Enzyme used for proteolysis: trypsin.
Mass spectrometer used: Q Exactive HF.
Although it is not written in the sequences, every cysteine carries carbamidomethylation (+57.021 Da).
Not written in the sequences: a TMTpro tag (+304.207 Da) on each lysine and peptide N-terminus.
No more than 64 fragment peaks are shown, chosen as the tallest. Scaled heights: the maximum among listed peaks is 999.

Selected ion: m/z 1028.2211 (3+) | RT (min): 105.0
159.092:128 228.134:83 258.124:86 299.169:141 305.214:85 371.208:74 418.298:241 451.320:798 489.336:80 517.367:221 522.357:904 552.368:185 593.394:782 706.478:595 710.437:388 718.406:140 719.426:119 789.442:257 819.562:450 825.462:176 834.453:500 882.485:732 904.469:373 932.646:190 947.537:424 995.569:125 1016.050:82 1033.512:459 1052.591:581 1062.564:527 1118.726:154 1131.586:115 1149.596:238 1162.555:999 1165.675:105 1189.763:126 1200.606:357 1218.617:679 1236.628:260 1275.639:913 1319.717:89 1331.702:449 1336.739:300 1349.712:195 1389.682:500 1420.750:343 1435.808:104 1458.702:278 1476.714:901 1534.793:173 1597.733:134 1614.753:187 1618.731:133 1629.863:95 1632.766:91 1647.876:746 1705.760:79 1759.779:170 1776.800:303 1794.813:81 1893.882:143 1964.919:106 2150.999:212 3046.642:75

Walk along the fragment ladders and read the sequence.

The precursor, m/z 1028.2211 with charge state 3+, has neutral mass 3081.641 Da.

The y ladder begins at 19.018 (water plus a proton) and is read from the C-terminus:
y1 451.320: +432.302 = K(+304.21)
y2 522.357: +71.037 = A
y3 593.394: +71.037 = A
y4 706.478: +113.084 = L/I
y5 819.562: +113.084 = L/I
y6 932.646: +113.084 = L/I
y7 1118.726: +186.080 = W
y8 1189.763: +71.037 = A
Mass difference, last y ion to MH+: 1892.89 = residues not identified by this step

Take a proton (1.007) as the start and read the b series from the N-terminus:
b1 418.298: +417.291 = L/I with the terminal +304.21
b2 489.336: +71.038 = A
b4 718.406: +229.070 = possibly D + N
b5 789.442: +71.036 = A
b6 904.469: +115.027 = D
b7 1033.512: +129.043 = E
b8 1162.555: +129.043 = E
b9 1275.639: +113.084 = L/I
b10 1389.682: +114.043 = N
b11 1476.714: +87.032 = S
b(n) 1794.813: +318.099 = residues not identified by this step
b(n) 1893.882: +99.069 = V
b(n) 1964.919: +71.037 = A
b(n) 2150.999: +186.080 = W

Partial sequence: LA<229.070>ADEELNS<318.099>VAWLLLAAK. Any L could be I.

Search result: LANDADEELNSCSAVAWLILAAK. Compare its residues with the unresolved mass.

229.070: ND, 229.070 by calculation
318.099: C(cam)SA, 318.100 by calculation
Calculated mass 3081.630 Da; observed 3081.641 Da.

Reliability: high, 99%
Explained peaks: 159.092 [immonium W] | 228.134 [internal LN] | 258.124 [internal AW] | 305.214 [tag ion] | 371.208 [internal AWL] | 418.298 [b(1)] | 451.320 [y(1)] | 489.336 [b(2)] | 522.357 [y(2)] | 593.394 [y(3)] | 706.478 [y(4)] | 718.406 [b(4)] | 789.442 [b(5)] | 819.562 [y(5)] | 904.469 [b(6)] | 932.646 [y(6)] | 1033.512 [b(7)] | 1118.726 [y(7)] | 1162.555 [b(8)] | 1189.763 [y(8)] | 1275.639 [b(9)] | 1389.682 [b(10)] | 1458.702 [b(11)-H2O] | 1476.714 [b(11)] | 1618.731 [b(12)-H2O] | 1705.760 [b(13)-H2O] | 1776.800 [b(14)-H2O] | 1794.813 [b(14)] | 1893.882 [b(15)] | 1964.919 [b(16)] | 2150.999 [b(17)]